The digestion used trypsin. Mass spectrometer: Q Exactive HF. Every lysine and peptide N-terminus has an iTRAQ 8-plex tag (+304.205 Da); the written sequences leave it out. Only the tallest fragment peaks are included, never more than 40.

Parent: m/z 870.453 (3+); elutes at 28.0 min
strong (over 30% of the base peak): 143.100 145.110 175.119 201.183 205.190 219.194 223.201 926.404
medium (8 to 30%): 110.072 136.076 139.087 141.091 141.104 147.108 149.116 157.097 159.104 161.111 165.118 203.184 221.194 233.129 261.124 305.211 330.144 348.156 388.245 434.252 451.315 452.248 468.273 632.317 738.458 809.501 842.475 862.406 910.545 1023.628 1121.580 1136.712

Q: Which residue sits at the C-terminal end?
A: Arginine, written R.

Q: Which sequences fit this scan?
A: M[+15.9949]EDTEPYSAELLTAMKR
Reliability: almost certain, 99%

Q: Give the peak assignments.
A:
- y1, 175.119
- b5, 926.404
- intact tag, 305.211
- y5, 910.545
- b5-CH4SO, 862.406
- y6, 1023.628
- internal PYS-H2O, 330.144
- y4, 809.501
- b3-CH4SO, 632.317
- y7, 1136.712
- b1, 452.248
- y3, 738.458
- y12++, 842.475
- internal PYS, 348.156
- imm(Y), 136.076

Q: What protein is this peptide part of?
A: Guanine nucleotide-binding protein G(o) subunit alpha (A0A3Q1EXH1), residues 114 to 130.

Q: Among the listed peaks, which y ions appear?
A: y1, y3, y4, y5, y6, y7 and y12.